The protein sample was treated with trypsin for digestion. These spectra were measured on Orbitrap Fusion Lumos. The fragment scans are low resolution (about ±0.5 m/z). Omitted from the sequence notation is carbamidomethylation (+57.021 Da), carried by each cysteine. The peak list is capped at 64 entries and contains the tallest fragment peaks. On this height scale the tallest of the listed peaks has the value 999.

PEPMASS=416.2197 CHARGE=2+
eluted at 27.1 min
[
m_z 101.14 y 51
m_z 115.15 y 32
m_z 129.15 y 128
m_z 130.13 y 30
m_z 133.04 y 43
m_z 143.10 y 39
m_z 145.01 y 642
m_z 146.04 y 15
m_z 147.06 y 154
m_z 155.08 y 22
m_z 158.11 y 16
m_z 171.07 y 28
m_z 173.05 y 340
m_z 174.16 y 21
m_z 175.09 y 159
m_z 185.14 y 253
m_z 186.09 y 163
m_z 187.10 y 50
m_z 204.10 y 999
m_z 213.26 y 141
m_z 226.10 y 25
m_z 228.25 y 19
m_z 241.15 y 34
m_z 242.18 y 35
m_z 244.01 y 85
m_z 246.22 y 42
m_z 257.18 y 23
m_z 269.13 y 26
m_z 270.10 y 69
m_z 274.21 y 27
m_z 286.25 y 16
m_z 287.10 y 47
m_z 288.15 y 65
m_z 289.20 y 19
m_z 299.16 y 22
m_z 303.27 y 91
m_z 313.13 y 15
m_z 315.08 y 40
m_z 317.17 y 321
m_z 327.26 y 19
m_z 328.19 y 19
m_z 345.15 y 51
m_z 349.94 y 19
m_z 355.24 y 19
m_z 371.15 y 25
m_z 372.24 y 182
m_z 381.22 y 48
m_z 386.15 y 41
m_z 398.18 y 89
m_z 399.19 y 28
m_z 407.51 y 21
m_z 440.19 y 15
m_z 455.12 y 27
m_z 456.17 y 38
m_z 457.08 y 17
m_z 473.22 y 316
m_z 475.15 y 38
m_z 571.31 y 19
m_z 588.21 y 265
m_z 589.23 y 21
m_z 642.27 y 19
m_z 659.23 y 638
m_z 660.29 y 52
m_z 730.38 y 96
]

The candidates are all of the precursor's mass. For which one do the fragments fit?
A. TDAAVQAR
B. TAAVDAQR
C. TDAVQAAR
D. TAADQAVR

D fits best. Matching the b and y ions to the spectrum gives 5 for A, 7 for B, 5 for C and 9 for D.

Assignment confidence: secure, 99%
Explained peaks:
145.01: a2
155.08: b2-18
173.05: b2
175.09: y1
226.10: b3-18
244.01: b3
257.18: y2-17
274.21: y2
345.15: y3
456.17: y4-17
473.22: y4
588.21: y5
589.23: y5 13C
659.23: y6
660.29: y6 13C
730.38: y7